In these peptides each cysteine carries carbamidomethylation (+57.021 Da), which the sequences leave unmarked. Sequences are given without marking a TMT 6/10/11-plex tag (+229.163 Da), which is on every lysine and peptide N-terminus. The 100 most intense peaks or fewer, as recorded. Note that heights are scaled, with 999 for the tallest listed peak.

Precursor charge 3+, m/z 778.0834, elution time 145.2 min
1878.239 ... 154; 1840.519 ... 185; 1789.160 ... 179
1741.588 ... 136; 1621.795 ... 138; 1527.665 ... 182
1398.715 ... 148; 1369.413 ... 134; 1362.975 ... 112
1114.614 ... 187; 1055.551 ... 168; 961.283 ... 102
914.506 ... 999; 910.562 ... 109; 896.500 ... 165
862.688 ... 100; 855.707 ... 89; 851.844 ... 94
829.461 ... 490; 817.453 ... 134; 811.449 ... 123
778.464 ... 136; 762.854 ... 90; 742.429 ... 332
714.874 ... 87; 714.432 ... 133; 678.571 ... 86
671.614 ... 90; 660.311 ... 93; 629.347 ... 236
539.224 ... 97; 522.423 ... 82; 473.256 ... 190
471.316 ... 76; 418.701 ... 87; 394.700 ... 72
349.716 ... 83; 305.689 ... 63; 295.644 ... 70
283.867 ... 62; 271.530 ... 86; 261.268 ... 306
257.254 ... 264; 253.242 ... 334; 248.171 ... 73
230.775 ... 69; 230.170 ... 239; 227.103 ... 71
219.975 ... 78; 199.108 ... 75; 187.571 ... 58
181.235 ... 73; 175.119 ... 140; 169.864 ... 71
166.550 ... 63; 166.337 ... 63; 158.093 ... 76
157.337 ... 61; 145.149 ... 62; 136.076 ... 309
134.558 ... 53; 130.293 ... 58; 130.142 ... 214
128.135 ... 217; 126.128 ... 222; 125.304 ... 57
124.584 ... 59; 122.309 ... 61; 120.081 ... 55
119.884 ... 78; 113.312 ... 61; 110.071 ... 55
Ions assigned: 175.12 y1 +R; 817.45 y7; 914.51 y8 +P; 1114.61 y10 +SL; 473.26 b2 +NE; 629.35 b4 +VG; 742.43 b5 +L; 829.46 b6 +S; 1055.55 b8 +PE; 158.09 y1-NH3; 896.50 y8-H2O; 811.45 b6-H2O; 714.43 a5; 136.08 immonium Y; 230.17 cleaved tag; 126.13 reporter ion; 128.14 reporter ion; 130.14 reporter ion
Candidate: NEVGLSPEYSLPTQTLQAR
P(correct): 99%
Formula: C99[13C]4H167N26[15N]O34; Calculated monoisotopic mass: 2331.2273 Da; Precursor error: +0.4 ppm; Bonds covered: 9 of 18; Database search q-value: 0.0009; Source protein: Neural cell adhesion molecule (MGAL_10B029499, A0A8B6EE91); Location: 588-606; Organism: Mytilus galloprovincialis; Observed mass: 2331.228 Da

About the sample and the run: The sample comes from Mytilus galloprovincialis. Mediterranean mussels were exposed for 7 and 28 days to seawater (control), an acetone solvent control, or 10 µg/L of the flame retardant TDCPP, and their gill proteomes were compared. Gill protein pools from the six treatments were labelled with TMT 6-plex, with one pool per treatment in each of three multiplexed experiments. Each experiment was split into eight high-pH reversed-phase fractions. The sample: run type: fraction series; material: gills; mixed conditions: control, solvent control (acetone) and TDCPP 10 µg/L at 7 and 28 days; extract: high pH reversed-phase peptide fraction; fraction: fraction 4. Proteins were proteolysed with trypsin. Acquired on LTQ Orbitrap Elite.